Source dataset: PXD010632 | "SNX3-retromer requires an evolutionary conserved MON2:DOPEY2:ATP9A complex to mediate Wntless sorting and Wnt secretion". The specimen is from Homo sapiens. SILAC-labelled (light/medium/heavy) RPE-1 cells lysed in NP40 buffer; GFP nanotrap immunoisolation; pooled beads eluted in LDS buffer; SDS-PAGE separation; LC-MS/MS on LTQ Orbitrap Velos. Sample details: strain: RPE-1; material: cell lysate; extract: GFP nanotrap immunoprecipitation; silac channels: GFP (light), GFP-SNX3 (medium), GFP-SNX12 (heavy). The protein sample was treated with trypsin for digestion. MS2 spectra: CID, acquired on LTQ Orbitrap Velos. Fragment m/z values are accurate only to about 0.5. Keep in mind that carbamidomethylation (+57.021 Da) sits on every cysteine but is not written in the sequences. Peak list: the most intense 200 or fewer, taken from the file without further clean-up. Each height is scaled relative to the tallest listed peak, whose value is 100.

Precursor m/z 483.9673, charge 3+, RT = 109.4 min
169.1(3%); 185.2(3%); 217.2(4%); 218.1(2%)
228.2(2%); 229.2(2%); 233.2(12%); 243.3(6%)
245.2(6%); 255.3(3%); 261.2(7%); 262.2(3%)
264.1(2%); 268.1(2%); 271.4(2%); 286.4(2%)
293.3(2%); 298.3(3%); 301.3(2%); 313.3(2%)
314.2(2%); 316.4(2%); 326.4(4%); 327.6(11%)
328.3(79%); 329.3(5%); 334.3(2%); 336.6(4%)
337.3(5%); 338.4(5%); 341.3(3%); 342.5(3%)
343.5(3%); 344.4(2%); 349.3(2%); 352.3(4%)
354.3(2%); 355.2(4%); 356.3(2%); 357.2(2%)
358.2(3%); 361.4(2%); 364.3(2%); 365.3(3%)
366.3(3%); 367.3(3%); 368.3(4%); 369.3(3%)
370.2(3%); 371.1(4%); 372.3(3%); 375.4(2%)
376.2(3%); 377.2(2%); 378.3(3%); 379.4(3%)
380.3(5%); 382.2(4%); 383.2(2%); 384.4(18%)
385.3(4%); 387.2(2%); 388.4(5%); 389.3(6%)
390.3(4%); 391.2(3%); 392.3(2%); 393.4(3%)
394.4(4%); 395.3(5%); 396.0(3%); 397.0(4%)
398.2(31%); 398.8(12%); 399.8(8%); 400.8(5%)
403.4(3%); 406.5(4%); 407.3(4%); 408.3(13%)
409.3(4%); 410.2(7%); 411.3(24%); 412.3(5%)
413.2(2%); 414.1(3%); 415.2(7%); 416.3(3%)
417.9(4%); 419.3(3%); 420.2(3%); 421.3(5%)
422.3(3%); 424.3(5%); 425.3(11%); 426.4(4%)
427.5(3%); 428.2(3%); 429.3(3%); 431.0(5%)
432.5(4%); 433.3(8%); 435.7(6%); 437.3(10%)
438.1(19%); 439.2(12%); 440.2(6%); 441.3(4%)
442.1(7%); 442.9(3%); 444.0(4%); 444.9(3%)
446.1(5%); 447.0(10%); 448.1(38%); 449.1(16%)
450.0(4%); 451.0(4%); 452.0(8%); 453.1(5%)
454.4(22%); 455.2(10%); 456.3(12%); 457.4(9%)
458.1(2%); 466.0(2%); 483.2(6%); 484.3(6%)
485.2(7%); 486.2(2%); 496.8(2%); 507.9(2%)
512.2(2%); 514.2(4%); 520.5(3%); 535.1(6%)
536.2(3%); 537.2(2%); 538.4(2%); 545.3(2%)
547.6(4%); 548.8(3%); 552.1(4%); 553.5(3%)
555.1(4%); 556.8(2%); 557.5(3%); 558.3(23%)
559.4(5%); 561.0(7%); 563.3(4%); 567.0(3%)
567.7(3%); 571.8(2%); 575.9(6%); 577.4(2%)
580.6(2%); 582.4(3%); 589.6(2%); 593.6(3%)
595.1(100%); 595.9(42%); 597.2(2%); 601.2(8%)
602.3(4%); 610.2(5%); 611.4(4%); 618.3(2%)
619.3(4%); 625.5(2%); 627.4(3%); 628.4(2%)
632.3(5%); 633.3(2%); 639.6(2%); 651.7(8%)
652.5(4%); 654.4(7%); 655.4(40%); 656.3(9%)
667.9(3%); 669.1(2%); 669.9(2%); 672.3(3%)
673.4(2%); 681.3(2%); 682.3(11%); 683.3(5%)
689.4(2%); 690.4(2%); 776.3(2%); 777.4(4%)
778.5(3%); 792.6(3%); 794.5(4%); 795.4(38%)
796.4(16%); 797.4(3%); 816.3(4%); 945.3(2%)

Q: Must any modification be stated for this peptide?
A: The answer is yes: a heavy SILAC label on R4 and a heavy SILAC label on R12.

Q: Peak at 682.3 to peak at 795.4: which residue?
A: Delta = 113.1; match: leucine or isoleucine (L/I) (residue mass 113.1).

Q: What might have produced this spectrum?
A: FLSR[+10.0083]PALPFILR[+10.0083] - 99%

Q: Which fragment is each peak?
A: y3 at 411.3, y4 at 558.3, y5 at 655.4, y5^2 at 328.3, y10^2 at 595.1, b4 at 514.2, b6 at 682.3, b7 at 795.4, b7^2 at 398.2, b8^2 at 447.0, a2 at 233.2, y3 M+1 at 412.3, y4 M+1 at 559.4, y5 M+1 at 656.3, b6 M+1 at 683.3, b7 M+1 at 796.4

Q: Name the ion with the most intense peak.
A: The peak at m/z 595.1 is the ion y10^2, which here means the last 10 residues (SRPALPFILR), charge 2+.

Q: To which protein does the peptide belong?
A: E3 ubiquitin-protein ligase UBR4 (UBR4, Q5T4S7), residues 4713 to 4724.

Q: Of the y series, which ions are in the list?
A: y3, y4, y5 and y10.

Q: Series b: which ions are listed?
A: b4, b6, b7 and b8.